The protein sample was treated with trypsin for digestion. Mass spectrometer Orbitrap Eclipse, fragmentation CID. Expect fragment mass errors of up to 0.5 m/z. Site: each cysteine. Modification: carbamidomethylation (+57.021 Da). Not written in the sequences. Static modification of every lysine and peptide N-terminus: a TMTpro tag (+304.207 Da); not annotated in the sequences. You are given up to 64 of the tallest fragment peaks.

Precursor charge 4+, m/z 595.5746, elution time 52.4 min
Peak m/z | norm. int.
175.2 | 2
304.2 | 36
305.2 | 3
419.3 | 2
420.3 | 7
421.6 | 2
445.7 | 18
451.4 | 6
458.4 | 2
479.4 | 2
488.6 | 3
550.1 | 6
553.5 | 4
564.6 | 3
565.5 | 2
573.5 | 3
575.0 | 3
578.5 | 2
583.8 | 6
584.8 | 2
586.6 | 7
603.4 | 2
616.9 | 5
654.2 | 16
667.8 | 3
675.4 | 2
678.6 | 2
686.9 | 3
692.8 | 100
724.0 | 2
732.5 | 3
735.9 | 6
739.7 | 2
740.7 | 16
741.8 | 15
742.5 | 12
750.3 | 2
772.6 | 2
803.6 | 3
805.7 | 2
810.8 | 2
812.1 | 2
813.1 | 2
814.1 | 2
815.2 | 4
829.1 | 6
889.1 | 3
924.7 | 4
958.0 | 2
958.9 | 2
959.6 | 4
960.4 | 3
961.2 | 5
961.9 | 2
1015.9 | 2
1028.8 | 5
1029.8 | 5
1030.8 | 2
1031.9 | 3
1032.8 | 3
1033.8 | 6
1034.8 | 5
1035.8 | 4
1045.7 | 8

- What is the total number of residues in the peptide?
  Number of residues: 15.

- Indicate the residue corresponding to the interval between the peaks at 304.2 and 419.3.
  Subtraction gives 115.1, which matches the residue mass of aspartate (D) (115.0).

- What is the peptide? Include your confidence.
  #1 DKRNPDELAEALDER, probability 0.99

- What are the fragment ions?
  - b13³⁺, 692.8
- y2, 304.2
- y14³⁺, 654.2
- y9, 1045.7
- b1, 420.3
- b11²⁺, 924.7
- y7, 803.6
- b10²⁺, 889.1
- y3, 419.3
- y5, 603.4